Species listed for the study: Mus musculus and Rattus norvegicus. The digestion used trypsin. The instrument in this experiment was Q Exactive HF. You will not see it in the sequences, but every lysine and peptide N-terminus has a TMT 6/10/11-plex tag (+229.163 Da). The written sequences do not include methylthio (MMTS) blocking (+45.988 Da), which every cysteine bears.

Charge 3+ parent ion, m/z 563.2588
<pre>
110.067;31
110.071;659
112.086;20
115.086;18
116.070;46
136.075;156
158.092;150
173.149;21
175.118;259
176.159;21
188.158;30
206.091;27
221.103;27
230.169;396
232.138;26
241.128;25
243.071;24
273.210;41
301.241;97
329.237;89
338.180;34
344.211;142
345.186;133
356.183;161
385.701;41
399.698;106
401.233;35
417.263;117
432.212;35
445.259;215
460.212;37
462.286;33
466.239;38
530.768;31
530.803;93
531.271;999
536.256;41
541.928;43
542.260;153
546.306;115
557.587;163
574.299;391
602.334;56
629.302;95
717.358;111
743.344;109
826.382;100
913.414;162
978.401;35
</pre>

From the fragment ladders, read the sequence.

With m/z 563.2588 and charge 3+, the precursor has a neutral mass of 1686.755 Da.

The y series goes from the C-terminus, and its starting value is water plus a proton (19.018):
y1 175.118: +156.100 = R
y2 338.180: +163.062 = Y
y3 466.239: +128.059 = Q
y4 629.302: +163.063 = Y
y5 743.344: +114.042 = N
Interval from the last y ion to the full peptide (MH+): 944.42 = a gap (residues unknown)

b ladder from the N-terminus, baseline proton = 1.007:
b1 344.211: +343.204 = N with the terminal +229.16
b2 445.259: +101.048 = T
b3 574.299: +129.040 = E

The complement of y 743.344 lies 371.13 from b 574.299: a gap (residues unknown)

Putting the steps together: NTE[371.13]NYQYR. This is not a full sequence.

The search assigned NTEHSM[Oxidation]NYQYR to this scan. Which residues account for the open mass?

HSM[Oxidation] accounts for the 371.13 gap (calc. 371.126).
The peptide's calculated mass is 1686.762 Da.

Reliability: 99%
Peaks accounted for:
y1 +R: 175.118
y2 +Y: 338.180
y3 +Q: 466.239
y4 +Y: 629.302
y5 +N: 743.344
b1 +N: 344.211
b2 +T: 445.259
b3 +E: 574.299
b4^2+ +H: 356.183
b5^2+ +S: 399.698
y1-NH3: 158.092
y6-CH4SO: 826.382
y7-CH4SO: 913.414
a2: 417.263
a3: 546.306
parent-CH4SO^3+: 541.928
parent-NH3^3+: 557.587
immonium H: 110.071
immonium R-NH3: 112.086
immonium Y: 136.075
whole tag: 230.169